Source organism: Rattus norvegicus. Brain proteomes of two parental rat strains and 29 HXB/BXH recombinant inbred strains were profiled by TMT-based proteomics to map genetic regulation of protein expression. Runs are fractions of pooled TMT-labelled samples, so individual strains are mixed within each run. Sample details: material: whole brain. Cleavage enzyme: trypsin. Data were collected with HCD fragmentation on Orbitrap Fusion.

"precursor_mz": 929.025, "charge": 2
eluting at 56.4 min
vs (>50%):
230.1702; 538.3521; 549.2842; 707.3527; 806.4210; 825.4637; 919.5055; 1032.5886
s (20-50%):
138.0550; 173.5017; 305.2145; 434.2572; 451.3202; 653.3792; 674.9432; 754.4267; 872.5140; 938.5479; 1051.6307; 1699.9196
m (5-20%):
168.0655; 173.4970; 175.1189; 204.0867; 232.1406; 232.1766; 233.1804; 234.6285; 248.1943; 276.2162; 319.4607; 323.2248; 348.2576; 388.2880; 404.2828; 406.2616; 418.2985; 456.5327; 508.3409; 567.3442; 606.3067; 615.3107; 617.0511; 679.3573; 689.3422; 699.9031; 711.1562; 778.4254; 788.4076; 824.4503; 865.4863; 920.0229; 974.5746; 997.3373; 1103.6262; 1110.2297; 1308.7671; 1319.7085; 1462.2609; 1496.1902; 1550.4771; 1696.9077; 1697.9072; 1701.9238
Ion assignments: y1 +K(+304.21) 451.32, y2 +S 538.35, y3 +D 653.38, y4 +T 754.43, y5 +A 825.46, y6 +L 938.55, y7 +L 1051.63, y10 +GTV 1308.77, b1 +(+304.21)-E 434.26, b2 +D 549.28, b3 +G 606.31, b4 +T 707.35, b5 +V 806.42, b6 +L 919.51, b7 +L 1032.59, b8 +A 1103.63, b10 +TD 1319.71, y8-NH3 2+ 567.34, b4-H2O 689.34, b5-H2O 788.41, a1 406.26, a4 679.36, a5 778.43, precursor-H2O 2+ 920.02, tag ion 305.21
ID: (+304.21)-EDGTVLLATDSK(+304.21) - 99%
Modified residues: a TMTpro tag on the N-terminus and a TMTpro tag on K12
Calculated monoisotopic mass: 1856.0388 Da
Intensity explained: 63%
Backbone bonds with an ion: 11 of 11
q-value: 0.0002
Measured neutral mass: 1856.035 Da
Order not shown by the fragments: none